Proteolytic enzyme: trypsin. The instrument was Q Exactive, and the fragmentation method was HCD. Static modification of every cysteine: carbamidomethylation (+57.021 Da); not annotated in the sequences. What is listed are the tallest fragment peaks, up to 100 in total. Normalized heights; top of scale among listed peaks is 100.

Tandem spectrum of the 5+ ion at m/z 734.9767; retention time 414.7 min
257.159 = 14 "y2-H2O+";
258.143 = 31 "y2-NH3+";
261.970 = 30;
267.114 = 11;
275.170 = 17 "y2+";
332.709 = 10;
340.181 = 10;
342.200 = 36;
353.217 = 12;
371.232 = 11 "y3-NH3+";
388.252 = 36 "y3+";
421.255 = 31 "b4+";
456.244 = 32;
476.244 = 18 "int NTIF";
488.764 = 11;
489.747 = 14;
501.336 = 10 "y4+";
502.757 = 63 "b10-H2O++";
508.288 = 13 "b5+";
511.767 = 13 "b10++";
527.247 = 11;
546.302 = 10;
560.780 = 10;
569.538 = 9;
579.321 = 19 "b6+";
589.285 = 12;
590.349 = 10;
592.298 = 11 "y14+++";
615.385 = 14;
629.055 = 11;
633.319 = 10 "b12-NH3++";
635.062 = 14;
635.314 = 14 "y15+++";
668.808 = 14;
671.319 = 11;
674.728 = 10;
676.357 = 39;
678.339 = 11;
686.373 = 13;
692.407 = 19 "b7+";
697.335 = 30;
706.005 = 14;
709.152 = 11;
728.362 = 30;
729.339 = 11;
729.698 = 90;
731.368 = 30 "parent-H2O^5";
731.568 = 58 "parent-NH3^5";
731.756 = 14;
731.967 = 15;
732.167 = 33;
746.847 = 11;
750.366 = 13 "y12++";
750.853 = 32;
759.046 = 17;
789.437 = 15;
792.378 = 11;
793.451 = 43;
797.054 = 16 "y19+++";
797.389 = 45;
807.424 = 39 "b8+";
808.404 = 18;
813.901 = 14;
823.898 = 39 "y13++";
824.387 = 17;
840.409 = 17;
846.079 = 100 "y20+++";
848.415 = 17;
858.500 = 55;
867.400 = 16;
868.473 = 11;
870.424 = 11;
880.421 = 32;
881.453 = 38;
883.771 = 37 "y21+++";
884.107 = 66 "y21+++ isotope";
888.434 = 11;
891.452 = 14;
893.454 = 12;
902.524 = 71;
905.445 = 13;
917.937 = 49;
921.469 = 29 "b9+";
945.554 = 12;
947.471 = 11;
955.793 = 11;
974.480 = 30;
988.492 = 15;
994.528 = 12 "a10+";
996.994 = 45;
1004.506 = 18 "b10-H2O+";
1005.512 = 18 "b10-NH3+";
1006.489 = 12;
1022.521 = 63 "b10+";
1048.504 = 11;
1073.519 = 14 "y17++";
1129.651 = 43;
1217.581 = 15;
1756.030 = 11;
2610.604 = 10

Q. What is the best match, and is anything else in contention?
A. LGIHSAIDNTIFDKEIEKFTDECINEHIIQK
How sure: 99%
Alternatives: nothing close

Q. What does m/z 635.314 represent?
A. m/z 635.314 corresponds to y15+++, i.e. the last 15 residues (EKFTDECINEHIIQK), charge 3+.

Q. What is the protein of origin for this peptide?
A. Pseudouridylate synthase 1 homolog (TRIADDRAFT_57795, B3S1D9, Trichoplax adhaerens), residues 307 to 337.

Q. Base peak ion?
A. m/z 846.079 is labelled y20+++, which refers to the last 20 residues (FDKEIEKFTDECINEHIIQK), charge 3+.

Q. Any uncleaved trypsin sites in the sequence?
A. Missed cleavages: 2; C-terminal to K14 and K18.